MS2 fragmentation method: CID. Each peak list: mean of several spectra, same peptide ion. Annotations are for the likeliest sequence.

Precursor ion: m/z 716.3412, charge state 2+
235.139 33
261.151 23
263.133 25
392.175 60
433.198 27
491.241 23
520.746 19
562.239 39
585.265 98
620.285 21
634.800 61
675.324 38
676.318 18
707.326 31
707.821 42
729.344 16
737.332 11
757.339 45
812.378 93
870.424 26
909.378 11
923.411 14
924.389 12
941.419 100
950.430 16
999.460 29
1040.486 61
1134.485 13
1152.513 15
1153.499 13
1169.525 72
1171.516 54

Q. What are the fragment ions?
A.
m/z 941.419: y8
m/z 585.265: y10(2+)
m/z 812.378: y7
m/z 1169.525: y10
m/z 1040.486: y9
m/z 634.800: y11(2+)
m/z 392.175: b3
m/z 1171.516: b10
m/z 757.339: b6
m/z 707.821: prec-NH3(2+)
m/z 562.239: y5
m/z 675.324: y6
m/z 235.139: a2
m/z 707.326: prec-H2O(2+)
m/z 999.460: b8
m/z 433.198: y4
m/z 870.424: b7
m/z 263.133: b2
m/z 261.151: y2
m/z 491.241: b4
m/z 620.285: b5
m/z 520.746: y9(2+)
m/z 676.318: y6 iso1
m/z 729.344: a6
m/z 1152.513: y10-NH3
m/z 923.411: y8-H2O
m/z 1153.499: b10-H2O
m/z 924.389: y8-NH3

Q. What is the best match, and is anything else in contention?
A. YVEVEHLEGDNK (prob. 99%)

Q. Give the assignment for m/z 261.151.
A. The peak at m/z 261.151 is assigned to y2, which represents the last 2 residues (NK), charge 1+.

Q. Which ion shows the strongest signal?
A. m/z 941.419 is labelled y8, which refers to the last 8 residues (EHLEGDNK), charge 1+.